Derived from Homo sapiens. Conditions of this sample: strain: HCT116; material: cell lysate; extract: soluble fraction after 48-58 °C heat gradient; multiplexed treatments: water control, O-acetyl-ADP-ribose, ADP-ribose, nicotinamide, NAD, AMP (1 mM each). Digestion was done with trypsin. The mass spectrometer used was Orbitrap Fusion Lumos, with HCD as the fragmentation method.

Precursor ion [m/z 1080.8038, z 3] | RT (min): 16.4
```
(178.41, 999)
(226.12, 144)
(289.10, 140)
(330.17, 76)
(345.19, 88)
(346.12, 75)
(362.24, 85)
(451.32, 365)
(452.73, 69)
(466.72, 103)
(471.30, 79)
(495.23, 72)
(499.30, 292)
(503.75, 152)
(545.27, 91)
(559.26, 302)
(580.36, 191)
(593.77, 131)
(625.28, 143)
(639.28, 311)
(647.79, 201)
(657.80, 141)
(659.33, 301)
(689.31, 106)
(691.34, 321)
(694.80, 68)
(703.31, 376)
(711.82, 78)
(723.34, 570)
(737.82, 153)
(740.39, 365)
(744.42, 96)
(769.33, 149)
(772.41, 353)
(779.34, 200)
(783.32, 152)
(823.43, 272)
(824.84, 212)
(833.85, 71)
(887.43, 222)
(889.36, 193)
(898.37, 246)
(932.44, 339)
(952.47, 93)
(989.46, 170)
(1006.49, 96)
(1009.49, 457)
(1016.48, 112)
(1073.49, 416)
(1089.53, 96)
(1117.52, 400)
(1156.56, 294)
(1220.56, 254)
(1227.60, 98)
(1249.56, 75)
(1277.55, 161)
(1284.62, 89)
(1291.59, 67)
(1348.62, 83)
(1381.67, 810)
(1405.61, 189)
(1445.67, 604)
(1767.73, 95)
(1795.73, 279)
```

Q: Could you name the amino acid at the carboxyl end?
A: K (lysine).

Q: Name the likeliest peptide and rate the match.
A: [+304.2071]-GHC[+57.0215]LC[+57.0215]GQC[+57.0215]QC[+57.0215]TEPGAFGEM[+15.9949]C[+57.0215]EK[+304.2071]
Estimated confidence: 0.99
Close rivals: n/a

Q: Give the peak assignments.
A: internal PGA (226.12), internal QC[+57.0215] (289.10), b3 2+ (330.17), internal C[+57.0215]GQ (346.12), b1 (362.24), y1 (451.32), b5 2+ (466.72), a2 (471.30), b6 2+ (495.23), b2 (499.30), b7 2+ (559.26), y2 (580.36), b8 2+ (639.28), b3 (659.33), y10-CH4SO 2+ (691.34), b9-NH3 2+ (694.80), b9 2+ (703.31), y10 2+ (723.34), y3 (740.39), a4 (744.42), b4 (772.41), b10 2+ (783.32), y4-CH4SO (823.43), b11-H2O 2+ (824.84), b11 2+ (833.85), y4 (887.43), b12-H2O 2+ (889.36), b12 2+ (898.37), b5 (932.44), y5-CH4SO (952.47), b6 (989.46), y6-CH4SO (1009.49), y5 (1016.48), y6 (1073.49), a7 (1089.53), b7 (1117.52), y7-CH4SO (1156.56), y7 (1220.56), y8-CH4SO (1227.60), a8 (1249.56), b8 (1277.55), y9-CH4SO (1284.62), y8 (1291.59), y9 (1348.62), y10-CH4SO (1381.67), b9 (1405.61), y10 (1445.67), a12 (1767.73), b12 (1795.73)

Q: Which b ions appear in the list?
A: b1, b2, b3, b4, b5, b6, b7, b8, b9, b10, b11 and b12.